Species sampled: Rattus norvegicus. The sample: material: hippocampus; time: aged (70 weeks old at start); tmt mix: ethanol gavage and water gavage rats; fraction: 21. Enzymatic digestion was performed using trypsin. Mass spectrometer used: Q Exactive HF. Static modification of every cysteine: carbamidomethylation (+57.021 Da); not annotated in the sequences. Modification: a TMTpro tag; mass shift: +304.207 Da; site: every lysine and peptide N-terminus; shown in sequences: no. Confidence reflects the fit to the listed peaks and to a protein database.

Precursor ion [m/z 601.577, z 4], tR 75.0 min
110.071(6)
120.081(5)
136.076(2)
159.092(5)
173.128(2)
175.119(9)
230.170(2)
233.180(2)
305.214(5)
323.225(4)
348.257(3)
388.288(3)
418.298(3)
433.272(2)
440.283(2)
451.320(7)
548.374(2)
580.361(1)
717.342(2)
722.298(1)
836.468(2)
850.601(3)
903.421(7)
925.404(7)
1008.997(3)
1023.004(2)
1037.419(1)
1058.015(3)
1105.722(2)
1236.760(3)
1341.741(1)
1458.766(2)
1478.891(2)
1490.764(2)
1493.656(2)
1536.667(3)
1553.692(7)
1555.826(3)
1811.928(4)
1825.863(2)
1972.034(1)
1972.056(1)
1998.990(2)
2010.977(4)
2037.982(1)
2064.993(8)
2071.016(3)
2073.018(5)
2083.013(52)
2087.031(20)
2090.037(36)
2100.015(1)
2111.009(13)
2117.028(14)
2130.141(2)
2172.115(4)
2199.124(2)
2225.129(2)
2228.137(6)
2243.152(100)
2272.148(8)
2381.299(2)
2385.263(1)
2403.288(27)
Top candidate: LKPGTMIEWGNNWAR with a sodium ion in place of a proton (+21.982 Da) (unlocalised), probability 0.40
Measured neutral mass: 2402.279 Da
Matched peaks: 159.092 imm. W | 175.119 y1 | 305.214 cleaved tag | 418.298 b1 | 717.342 y6 | 850.601 b2 | 903.421 y7 | 1037.419 y8-17 | 1105.722 b5 | 1236.760 b6 | 1536.667 y13-17 | 1553.692 y13 | 1972.056 b12 | 2403.288 parent